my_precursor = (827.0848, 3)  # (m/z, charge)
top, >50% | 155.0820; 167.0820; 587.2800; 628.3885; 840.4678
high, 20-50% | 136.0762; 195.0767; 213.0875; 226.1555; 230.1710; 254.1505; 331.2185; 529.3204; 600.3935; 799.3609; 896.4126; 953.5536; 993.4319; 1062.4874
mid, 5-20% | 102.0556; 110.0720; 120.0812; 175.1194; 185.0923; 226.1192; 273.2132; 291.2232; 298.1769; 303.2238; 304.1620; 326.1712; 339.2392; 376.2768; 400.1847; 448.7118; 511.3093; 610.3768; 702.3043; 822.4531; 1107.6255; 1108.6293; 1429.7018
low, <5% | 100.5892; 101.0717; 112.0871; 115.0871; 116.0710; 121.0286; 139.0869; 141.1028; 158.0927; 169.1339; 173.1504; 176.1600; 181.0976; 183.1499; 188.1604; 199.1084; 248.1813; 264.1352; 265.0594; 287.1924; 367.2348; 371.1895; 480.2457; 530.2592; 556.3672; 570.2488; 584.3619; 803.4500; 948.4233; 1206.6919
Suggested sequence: [TMT6plex]-TPTVPDLPGVLPS[Phospho]PPDGPEER
Probability correct: 99%
Close rivals: none
PTMs: a TMT 6/10/11-plex tag on the N-terminus and phosphorylation on S13
Elemental formula: C104[13C]4H173N25[15N]O38P
Matched intensity: 74%
Protein: Protein MTSS 1 (Mtss1, Q8R1S4)
Species: Mus musculus
Measured neutral mass: 2478.233 Da
Residues the ladder does not order: P2-T3, P5-D6, P8-G9, L11-S13, P18-E19
Peaks accounted for: {"175.1194": "y1", "304.1620": "y2", "530.2592": "y4", "587.2800": "y5", "702.3043": "y6", "799.3609": "y7", "400.1847": "y7++", "896.4126": "y8", "448.7118": "y8++", "331.2185": "b1", "529.3204": "b3", "628.3885": "b4", "840.4678": "b6", "953.5536": "b7", "1107.6255": "b9", "1206.6919": "b10", "158.0927": "y1-NH3", "570.2488": "y5-NH3", "1062.4874": "y10-H3PO4", "511.3093": "b3-H2O", "610.3768": "b4-H2O", "822.4531": "b6-H2O", "303.2238": "a1", "600.3935": "a4", "155.0820": "internal PG", "181.0976": "internal PT-H2O", "185.0923": "internal PD-CO", "199.1084": "internal PT", "213.0875": "internal PD", "254.1505": "internal PGV", "265.0594": "internal PS[Phospho]", "298.1769": "internal PTV", "326.1712": "internal PDL", "367.2348": "internal LPGV", "480.2457": "internal PDLPG", "102.0556": "Imm-E", "112.0871": "Imm-R-NH3", "230.1710": "whole tag", "1108.6293": "b9 13C"}

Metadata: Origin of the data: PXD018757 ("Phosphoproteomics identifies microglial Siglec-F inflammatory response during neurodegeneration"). The sample was prepared from Mus musculus. Recorded for this sample: method: TMT labelled, phosphopeptide enrichment, LC-MS/MS. Digestion protease: trypsin. The spectra were recorded with HCD fragmentation.